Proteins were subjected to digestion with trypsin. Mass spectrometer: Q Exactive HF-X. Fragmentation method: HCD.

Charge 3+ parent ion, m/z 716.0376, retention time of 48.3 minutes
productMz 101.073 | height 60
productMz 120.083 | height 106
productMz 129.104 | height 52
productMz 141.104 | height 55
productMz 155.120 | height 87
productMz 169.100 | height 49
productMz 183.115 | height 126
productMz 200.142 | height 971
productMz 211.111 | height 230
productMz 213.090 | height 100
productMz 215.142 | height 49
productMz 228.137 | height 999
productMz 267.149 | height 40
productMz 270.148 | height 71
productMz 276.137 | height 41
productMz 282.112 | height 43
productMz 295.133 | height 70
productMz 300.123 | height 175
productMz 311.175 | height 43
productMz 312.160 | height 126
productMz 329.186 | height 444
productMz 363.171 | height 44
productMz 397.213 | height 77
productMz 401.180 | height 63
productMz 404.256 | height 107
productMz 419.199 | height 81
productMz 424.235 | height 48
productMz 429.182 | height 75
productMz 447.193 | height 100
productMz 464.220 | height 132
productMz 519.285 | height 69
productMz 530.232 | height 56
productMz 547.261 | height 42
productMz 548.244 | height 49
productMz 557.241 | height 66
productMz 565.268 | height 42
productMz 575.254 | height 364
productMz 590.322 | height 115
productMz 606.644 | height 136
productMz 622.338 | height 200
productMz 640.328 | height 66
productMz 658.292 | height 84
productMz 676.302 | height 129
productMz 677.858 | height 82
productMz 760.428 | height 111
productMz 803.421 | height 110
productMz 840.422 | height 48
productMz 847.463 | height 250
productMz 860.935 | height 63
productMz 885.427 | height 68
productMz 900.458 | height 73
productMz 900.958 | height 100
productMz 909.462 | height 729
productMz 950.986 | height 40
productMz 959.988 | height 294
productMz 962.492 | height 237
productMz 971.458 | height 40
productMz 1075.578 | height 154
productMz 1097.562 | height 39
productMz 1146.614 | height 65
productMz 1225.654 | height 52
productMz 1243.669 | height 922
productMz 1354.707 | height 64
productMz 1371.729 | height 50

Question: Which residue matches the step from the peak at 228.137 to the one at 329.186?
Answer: The residue mass of threonine (T) is 101.048, which matches the gap of 101.049.

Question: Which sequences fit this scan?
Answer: NLTPDSFQPALDSGLADKEK
Match confidence: confident, 99%
Close rivals: -

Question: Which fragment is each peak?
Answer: y3 404.256, y4 519.285, y5 590.322, y7 760.428, y8 847.463, y8++ 424.235, y9 962.492, y10 1075.578, y11 1146.614, y12 1243.669, y12++ 622.338, y13 1371.729, y15++ 803.421, y16++ 860.935, y17++ 909.462, y17+++ 606.644, y18++ 959.988, y18+++ 640.328, b2 228.137, b3 329.186, y1-H2O 129.104, y12-H2O 1225.654, y13-NH3 1354.707, y13-NH3++ 677.858, y17-H2O++ 900.458, y18-H2O++ 950.986, b2-NH3 211.111, b3-H2O 311.175, b3-NH3 312.160, b8-H2O 885.427, a2 200.142, internal-PA-CO 141.104, internal-PA 169.100, internal-PD 213.090, internal-LT 215.142, internal-FQ 276.137, internal-PDS-H2O 282.112, internal-PDS 300.123, internal-SFQ 363.171, internal-PALD 397.213, internal-PDSF 447.193, internal-PDSFQ 575.254, immonium Q 101.073, immonium F 120.083, y17-H2O++ 13C 900.958